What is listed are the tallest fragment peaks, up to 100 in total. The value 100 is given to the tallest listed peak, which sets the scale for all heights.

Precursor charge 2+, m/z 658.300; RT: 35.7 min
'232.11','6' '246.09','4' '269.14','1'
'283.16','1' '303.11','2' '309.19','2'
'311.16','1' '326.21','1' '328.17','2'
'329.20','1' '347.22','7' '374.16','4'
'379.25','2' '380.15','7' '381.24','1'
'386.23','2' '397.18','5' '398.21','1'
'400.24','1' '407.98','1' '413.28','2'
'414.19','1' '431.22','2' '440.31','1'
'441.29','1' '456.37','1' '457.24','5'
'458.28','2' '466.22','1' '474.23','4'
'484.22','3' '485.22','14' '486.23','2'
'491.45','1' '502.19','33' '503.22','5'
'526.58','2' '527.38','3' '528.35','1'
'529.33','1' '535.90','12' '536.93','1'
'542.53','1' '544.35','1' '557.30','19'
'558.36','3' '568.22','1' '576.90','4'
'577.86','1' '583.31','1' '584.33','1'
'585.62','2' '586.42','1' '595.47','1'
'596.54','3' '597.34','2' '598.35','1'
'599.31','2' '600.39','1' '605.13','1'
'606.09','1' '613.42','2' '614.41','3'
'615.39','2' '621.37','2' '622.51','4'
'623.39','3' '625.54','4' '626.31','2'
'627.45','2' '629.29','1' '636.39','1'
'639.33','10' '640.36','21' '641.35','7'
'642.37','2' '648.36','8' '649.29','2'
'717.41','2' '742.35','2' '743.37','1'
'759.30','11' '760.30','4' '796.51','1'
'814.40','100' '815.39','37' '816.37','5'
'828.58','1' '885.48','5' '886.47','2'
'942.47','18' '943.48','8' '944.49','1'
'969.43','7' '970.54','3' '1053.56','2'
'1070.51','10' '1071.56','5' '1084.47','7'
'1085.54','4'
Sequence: AC[Propionamide]QGAPC[Carbamidomethyl]PIDGR 90%
Chemical formula: C52H86N18O18S2 | Calculated mass: 1314.5809 Da | Intensity explained: 67% | Protein: Thrombospondin-2 (THBS2, P35442) | Protein positions: 485-496 | Observed mass: 1314.585 Da
Explained peaks: 232.11 (y2) | 246.09 (b2) | 347.22 (y3) | 374.16 (b3) | 431.22 (b4) | 474.23 (a5) | 484.22 (b5-H2O) | 485.22 (b5-NH3) | 486.23 (b5-NH3 13C) | 502.19 (b5) | 503.22 (b5 13C) | 535.90 (y10++) | 557.30 (y5) | 558.36 (y5 13C) | 599.31 (b6) | 717.41 (y6) | 759.30 (b7) | 760.30 (b7 13C) | 814.40 (y7) | 815.39 (y7 13C) | 885.48 (y8) | 886.47 (y8 13C) | 942.47 (y9) | 943.48 (y9 13C) | 969.43 (b9) | 970.54 (b9 13C) | 1053.56 (y10-NH3) | 1070.51 (y10) | 1071.56 (y10 13C) | 1084.47 (b10) | 1085.54 (b10 13C)

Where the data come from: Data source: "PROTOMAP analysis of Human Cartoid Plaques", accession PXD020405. The sample was taken from Homo sapiens. The sample: material: carotid atherosclerotic plaque tissue; clinical group: carotid atherosclerosis; method: SDS-PAGE in-gel tryptic digest, label-free LC-MS/MS; fraction: gel band 2. The protease here was trypsin. Method used for fragmentation: CID. Fragment m/z values are accurate only to about 0.5.